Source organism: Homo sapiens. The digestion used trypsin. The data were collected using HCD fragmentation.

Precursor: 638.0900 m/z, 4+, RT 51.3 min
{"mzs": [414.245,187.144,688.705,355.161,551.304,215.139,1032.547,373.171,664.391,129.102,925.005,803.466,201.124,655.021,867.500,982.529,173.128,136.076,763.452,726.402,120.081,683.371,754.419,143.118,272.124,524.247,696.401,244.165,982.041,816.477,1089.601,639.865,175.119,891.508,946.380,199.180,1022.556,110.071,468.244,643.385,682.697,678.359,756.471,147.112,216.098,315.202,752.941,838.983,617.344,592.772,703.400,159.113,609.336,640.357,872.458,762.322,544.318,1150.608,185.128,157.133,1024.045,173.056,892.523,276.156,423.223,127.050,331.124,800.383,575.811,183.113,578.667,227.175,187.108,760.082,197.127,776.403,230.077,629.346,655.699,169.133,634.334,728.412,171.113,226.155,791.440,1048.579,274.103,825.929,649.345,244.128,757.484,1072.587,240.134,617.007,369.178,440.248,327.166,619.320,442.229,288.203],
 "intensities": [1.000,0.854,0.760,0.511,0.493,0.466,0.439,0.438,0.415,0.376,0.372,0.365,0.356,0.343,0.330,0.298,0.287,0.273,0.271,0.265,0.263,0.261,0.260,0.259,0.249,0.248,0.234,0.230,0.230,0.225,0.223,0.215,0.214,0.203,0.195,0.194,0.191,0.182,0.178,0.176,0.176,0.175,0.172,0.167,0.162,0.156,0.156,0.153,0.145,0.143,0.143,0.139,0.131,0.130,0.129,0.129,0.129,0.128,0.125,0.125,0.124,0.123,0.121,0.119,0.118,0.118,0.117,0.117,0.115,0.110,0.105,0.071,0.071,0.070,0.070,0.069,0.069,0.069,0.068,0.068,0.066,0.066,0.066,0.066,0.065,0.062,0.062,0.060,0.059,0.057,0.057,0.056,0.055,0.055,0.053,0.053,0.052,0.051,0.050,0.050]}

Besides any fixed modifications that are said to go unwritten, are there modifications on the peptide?
No.

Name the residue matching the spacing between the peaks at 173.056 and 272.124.
The peaks are 99.068 apart, matching valine (V) with residue mass 99.068.

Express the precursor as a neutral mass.
Subtract 1.00728 from the m/z and multiply the result by 4: 2548.331 Da.

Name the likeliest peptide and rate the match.
GDVTITNDGATILKQMQVLHPAAR [fairly confident, 90%]

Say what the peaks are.
H immonium at 110.071; b2 at 173.056; internal VT-CO at 173.128; y1 at 175.119; internal VT-H2O at 183.113; internal TI-CO at 187.144; internal TI-H2O at 197.127; internal IL-CO at 199.180; internal VT at 201.124; internal TI at 215.139; internal TN at 216.098; internal IL at 227.175; internal ND at 230.077; internal PAA at 240.134; a3 at 244.128; b3 at 272.124; y5(2+) at 276.156; internal TND at 331.124; b4-H2O at 355.161; b4 at 373.171; y4 at 414.245; b5-H2O at 468.244; y5 at 551.304; y10(2+) at 575.811; y16(3+) at 578.667; y17(3+) at 617.007; y11(2+) at 639.865; y18(3+) at 655.021; y6 at 664.391; y19(3+) at 688.705; y12(2+) at 696.401; y20(3+) at 726.402; y13(2+) at 752.941; y21(3+) at 760.082; y7 at 763.452; y14(2+) at 803.466; y15(2+) at 838.983; y16(2+) at 867.500; y8 at 891.508; y17(2+) at 925.005; y18(2+) at 982.041; y9 at 1022.556; y19-NH3(2+) at 1024.045; y19(2+) at 1032.547; y10 at 1150.608